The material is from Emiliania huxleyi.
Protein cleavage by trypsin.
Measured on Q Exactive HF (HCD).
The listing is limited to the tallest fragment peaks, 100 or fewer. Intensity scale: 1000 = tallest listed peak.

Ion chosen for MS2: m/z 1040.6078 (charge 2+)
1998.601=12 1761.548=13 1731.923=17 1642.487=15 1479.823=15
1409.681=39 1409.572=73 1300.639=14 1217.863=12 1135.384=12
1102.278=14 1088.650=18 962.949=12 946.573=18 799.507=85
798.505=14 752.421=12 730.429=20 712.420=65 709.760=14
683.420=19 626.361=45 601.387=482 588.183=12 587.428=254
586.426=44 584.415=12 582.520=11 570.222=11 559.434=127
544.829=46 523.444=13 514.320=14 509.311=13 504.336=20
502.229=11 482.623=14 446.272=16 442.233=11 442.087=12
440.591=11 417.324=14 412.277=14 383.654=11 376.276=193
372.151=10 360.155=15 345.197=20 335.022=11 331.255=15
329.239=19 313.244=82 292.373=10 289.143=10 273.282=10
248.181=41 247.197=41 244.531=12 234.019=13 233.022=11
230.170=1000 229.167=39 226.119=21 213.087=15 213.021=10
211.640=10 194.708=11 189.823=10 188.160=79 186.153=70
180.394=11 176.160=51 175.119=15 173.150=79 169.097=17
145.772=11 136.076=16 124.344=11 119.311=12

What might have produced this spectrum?
  (tmt)-K(tmt)PDFAAYVEPQK(tmt), confident, 99%

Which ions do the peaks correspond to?
230.17 → tag ion
601.39 → y3
587.43 → b1
376.28 → y1
559.43 → a1
799.51 → b3
712.42 → y4-H2O
544.83 → b6++
626.36 → b7++
504.34 → y2
730.43 → y4
946.57 → b4
1088.65 → b6
136.08 → immonium Y
360.16 → int. PDF
1479.82 → b9
502.23 → int. PDFAA

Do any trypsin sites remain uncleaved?
No missed sites.

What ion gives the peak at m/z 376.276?
At m/z 376.276 the ion is y1, which denotes the last residue (K), charge 1+.

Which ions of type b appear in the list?
b1, b3, b4, b6, b7 and b9.